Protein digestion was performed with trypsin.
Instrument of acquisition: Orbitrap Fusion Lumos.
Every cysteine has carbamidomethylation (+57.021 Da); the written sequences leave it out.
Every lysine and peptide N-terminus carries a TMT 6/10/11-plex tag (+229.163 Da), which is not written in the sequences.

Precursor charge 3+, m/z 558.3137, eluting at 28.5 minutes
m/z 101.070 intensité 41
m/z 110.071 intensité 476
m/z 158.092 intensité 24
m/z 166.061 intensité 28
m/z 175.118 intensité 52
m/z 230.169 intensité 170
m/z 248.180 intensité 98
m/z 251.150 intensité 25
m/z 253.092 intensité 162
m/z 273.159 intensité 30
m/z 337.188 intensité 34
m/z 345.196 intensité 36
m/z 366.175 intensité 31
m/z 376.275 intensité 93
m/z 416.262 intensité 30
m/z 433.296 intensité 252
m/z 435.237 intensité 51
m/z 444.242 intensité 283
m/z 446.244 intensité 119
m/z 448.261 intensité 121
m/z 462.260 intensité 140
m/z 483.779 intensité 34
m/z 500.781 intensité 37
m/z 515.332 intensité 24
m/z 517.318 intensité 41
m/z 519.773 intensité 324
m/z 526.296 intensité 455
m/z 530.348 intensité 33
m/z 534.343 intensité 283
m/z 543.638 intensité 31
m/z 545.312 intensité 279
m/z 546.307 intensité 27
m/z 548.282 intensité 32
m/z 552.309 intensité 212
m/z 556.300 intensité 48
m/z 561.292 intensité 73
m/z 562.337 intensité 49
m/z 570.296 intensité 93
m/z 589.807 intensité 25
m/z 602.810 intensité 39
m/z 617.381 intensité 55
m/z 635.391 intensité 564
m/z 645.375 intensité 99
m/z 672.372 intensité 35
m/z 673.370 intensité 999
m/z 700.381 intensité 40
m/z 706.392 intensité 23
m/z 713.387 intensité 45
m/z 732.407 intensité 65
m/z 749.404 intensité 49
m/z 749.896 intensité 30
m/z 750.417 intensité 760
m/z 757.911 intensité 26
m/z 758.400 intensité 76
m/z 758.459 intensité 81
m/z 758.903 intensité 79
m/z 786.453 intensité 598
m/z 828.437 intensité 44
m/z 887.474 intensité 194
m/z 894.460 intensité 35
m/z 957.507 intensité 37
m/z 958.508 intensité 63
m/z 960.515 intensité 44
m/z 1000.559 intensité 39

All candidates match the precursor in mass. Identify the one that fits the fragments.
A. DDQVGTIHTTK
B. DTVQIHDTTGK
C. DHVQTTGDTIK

It's B: DTVQIHDTTGK.

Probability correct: 99%
Peak assignments: {"101.070": "Imm-Q", "110.071": "Imm-H", "230.169": "tag ion", "251.150": "int IH", "253.092": "int HD", "345.196": "b1", "366.175": "int IHD", "376.275": "y1", "433.296": "y2", "435.237": "y6-H2O 2+", "444.242": "y6 2+", "446.244": "b2", "462.260": "b6 2+", "500.781": "y7 2+", "517.318": "a3", "519.773": "b7 2+", "534.343": "y3", "545.312": "b3", "552.309": "precursor-H2O 3+", "556.300": "y8-NH3 2+", "561.292": "b8-H2O 2+", "570.296": "b8 2+", "617.381": "y4-H2O", "635.391": "y4", "645.375": "a4", "673.370": "b4", "732.407": "y5-H2O", "750.417": "y5", "758.459": "a5", "786.453": "b5", "887.474": "y6", "1000.559": "y7"}